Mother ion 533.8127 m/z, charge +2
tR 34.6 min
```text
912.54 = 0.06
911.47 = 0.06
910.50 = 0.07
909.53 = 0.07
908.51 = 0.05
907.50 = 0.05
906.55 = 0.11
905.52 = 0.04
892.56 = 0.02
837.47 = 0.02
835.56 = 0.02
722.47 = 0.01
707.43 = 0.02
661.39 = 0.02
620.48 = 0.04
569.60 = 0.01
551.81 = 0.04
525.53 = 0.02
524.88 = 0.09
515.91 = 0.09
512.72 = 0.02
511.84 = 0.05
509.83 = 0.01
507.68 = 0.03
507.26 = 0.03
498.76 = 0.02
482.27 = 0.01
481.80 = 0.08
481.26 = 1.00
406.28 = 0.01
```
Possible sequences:
1. [+304.2071]-TTISQGR - highly likely, 90%
Modified residues: a TMTpro tag on the N-terminus; Calculated monoisotopic mass: 1065.6103 Da; Bonds covered: 6 of 6; Protein match: Putative secreted protein (KY5_2480, A0A291Q7H2); Neutral mass: 1065.611 Da; Peptide ends: one end was not made by the enzyme; Residues whose order the peaks leave open: none
Peak assignments: 661.39: y6, 406.28: b1, 507.26: b2, 620.48: b3, 707.43: b4, 835.56: b5, 892.56: b6, 524.88: precursor-H2O++

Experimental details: Derived from Streptomyces formicae. The sample: material: whole-cell biomass; medium: SFM agar; time: 5 days growth. The digestion used trypsin. Spectra from Orbitrap Eclipse, fragmentation method CID. Low-resolution MS/MS; allow 0.5 m/z on fragment masses.